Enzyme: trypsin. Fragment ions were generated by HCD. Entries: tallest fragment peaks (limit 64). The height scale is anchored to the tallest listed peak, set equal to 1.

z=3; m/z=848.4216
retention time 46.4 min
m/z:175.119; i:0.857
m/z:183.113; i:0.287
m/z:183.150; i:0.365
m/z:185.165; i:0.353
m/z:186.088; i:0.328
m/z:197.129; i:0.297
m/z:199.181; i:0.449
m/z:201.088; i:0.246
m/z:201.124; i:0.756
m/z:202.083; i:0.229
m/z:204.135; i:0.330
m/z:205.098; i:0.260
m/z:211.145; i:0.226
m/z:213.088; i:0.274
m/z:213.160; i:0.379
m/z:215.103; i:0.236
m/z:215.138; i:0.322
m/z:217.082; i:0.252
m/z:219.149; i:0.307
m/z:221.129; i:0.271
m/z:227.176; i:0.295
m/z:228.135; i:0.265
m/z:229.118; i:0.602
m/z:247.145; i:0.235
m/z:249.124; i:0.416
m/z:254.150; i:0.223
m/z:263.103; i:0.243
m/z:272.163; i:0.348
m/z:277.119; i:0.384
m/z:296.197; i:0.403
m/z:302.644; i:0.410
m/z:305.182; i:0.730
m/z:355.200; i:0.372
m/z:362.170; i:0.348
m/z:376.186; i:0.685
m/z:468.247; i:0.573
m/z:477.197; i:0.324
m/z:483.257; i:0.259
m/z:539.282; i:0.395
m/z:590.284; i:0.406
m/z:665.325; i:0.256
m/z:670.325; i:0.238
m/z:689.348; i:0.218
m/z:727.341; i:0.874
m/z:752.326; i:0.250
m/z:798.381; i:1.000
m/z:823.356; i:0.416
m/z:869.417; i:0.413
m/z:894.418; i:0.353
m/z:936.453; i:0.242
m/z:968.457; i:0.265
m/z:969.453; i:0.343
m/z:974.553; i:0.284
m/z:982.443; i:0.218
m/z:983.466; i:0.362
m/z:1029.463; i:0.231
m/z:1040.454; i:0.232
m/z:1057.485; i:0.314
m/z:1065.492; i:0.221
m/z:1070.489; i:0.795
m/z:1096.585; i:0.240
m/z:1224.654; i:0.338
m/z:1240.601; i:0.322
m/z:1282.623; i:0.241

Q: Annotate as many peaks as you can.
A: y2 +GK (204.135), y3 +T (305.182), y4 +Y (468.247), y5 +A (539.282), y6 +M (670.325), y7 +G (727.341), y8 +A (798.381), y9 +A (869.417), y10 +N (983.466), y11 +S (1070.489), y13 +GL (1240.601), b2 +LD (229.118), b3 +F (376.186), b5 +VD (590.284), b6 +V (689.348), a2 (201.124), int(DFV) (362.170), int(DFVD) (477.197)

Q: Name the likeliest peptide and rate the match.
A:
#1 LDFVDVATGSLGQGLSNAAGMAYTGK (99%)

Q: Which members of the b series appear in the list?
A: b2, b3, b5 and b6.